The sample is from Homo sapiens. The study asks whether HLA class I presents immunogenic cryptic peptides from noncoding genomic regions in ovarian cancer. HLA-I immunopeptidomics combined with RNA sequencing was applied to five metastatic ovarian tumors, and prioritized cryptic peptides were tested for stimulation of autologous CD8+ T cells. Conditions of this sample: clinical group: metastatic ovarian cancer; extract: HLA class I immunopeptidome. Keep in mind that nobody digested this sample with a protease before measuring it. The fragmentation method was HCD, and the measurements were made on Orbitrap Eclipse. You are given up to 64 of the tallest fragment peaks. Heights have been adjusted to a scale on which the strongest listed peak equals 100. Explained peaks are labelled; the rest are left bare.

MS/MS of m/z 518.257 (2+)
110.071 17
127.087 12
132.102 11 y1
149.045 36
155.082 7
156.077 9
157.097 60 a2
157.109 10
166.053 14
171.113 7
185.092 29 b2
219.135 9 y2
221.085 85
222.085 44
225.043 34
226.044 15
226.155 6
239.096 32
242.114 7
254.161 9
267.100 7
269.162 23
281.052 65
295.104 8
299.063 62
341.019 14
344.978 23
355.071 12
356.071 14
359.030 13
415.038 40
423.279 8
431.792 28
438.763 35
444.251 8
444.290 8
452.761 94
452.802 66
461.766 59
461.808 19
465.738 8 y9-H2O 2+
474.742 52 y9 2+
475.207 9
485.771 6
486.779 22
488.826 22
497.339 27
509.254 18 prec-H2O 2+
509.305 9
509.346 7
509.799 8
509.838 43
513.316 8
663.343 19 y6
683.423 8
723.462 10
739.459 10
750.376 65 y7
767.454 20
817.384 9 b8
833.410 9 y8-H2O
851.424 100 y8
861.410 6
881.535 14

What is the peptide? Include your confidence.
SPTSSRSNSL
Probability correct: 0.99
Lower-ranked matches: none in contention